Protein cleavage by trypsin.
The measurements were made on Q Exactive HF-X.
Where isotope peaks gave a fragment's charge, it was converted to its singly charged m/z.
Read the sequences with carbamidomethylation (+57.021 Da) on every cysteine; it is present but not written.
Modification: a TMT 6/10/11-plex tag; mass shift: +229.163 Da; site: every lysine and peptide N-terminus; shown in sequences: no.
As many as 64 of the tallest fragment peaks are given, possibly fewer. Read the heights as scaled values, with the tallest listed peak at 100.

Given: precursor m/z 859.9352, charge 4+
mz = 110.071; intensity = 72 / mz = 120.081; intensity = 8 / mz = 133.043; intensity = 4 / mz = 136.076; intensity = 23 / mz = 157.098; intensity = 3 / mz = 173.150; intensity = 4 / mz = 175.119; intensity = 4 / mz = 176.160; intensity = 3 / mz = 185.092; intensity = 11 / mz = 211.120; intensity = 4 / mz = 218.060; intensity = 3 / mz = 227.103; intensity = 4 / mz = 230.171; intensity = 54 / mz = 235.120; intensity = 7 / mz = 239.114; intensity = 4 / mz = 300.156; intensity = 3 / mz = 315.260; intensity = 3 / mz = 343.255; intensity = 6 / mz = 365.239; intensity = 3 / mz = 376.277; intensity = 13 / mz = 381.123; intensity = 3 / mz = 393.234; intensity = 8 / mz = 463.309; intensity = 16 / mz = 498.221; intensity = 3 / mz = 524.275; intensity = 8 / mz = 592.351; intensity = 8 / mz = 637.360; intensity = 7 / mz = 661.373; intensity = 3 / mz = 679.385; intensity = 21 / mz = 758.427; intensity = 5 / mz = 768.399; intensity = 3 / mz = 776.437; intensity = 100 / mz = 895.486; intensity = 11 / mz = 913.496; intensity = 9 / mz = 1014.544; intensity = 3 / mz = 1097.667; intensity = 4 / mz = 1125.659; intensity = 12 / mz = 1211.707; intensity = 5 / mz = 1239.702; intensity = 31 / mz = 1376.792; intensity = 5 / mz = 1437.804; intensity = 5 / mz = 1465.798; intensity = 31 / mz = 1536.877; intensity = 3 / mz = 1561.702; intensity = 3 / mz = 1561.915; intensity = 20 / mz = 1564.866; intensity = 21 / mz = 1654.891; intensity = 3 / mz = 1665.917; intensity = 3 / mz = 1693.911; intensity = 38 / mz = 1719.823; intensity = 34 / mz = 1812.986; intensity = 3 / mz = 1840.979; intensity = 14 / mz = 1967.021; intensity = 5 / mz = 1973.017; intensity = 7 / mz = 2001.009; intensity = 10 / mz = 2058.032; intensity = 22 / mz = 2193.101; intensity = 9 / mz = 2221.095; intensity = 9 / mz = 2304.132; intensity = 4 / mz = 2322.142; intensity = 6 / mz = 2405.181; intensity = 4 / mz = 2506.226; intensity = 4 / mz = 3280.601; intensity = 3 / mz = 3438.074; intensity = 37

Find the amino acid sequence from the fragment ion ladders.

Neutral precursor mass: 3435.712 Da, from m/z 859.9352 at charge 4+.

Series: y; read from: C-terminus; start: water plus a proton (19.018):
y1 376.277: +357.259 = K(+229.16)
y2 463.309: +87.032 = S
y3 592.351: +129.042 = E
y4 679.385: +87.034 = S
y5 776.437: +97.052 = P
y6 913.496: +137.059 = H
y7 1014.544: +101.048 = T
From the final y ion to the full peptide (MH+): 2422.17 = a gap, left open

b series, N-terminal residue first, counted from a proton (1.007):
b1 393.234: +392.227 = Y with the terminal +229.16
b2 524.275: +131.041 = M
b3 637.360: +113.085 = L/I
b4 768.399: +131.039 = M
b5 1125.659: +357.260 = K(+229.16)
b6 1239.702: +114.043 = N
b8 1465.798: +226.096 = a mass that would fit E + P
b9 1564.866: +99.068 = V
b10 1693.911: +129.045 = E
b11 1840.979: +147.068 = F
b12 2001.009: +160.030 = C(+57.02)
b13 2058.032: +57.023 = G
b14 2221.095: +163.063 = Y
b15 2322.142: +101.047 = T

Given the precursor mass, the b ion at 2322.142 and the y ion at 1014.544 break bonds that are 101.04 apart: T

Together the steps give YMLMKN[226.096]VEFCGYTTTHPSESK, with each open stretch written as its mass. L stands for leucine or isoleucine, which have the same mass.

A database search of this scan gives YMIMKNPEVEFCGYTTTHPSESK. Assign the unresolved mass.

226.096: PE, 226.095 by calculation
The peptide's calculated mass is 3435.712 Da.

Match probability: 99%
Labelled peaks:
776.437: y5
110.071: imm. H
230.171: cleaved tag
1693.911: b10
1239.702: b6
1465.798: b8
136.076: imm. Y
2058.032: b13
1564.866: b9
679.385: y4
463.309: y2
1840.979: b11
376.277: y1
1125.659: b5
185.092: int. PS
895.486: y6-18
2001.009: b12
2221.095: b14
913.496: y6
2193.101: a14
120.081: imm. F
524.275: b2
592.351: y3
393.234: b1
235.120: int. HP
637.360: b3
1973.017: a12
2322.142: b15
1211.707: a6
1437.804: a8
758.427: y5-18
2405.181: b16-18
211.120: int. TH-28
133.043: imm. C(cam)
239.114: int. TH
2506.226: b17-18
227.103: int. PE
2304.132: b15-18
1097.667: a5
157.098: int. PS-28
661.373: y4-18
365.239: a1
768.399: b4
1014.544: y7
218.060: int. CG
381.123: int. CGY
1812.986: a11
1536.877: a9
1665.917: a10